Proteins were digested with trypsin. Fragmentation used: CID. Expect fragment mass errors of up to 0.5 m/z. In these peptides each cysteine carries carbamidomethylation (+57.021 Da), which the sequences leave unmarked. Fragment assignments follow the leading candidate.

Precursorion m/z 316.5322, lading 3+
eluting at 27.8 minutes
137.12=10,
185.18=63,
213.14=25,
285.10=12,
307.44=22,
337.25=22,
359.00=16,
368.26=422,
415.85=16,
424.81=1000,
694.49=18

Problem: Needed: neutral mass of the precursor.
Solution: Take the m/z, subtract 1.00728, multiply what remains by 3, and you get 946.575 Da.

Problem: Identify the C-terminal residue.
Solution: Residue: lysine (K).

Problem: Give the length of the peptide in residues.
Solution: 8 residues.

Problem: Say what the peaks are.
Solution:
- y(6)++, 368.26
- y(7)++, 424.81
- b(2), 213.14
- b(6), 694.49
- a(2), 185.18

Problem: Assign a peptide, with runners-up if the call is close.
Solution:
- VLR(+10.01)PSMVK(+8.01) (0.99)

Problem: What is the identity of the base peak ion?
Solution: mz=424.81; ion=y(7)++; description=the last 7 residues (LRPSMVK), charge 2+

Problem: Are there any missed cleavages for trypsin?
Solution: No missed cleavages.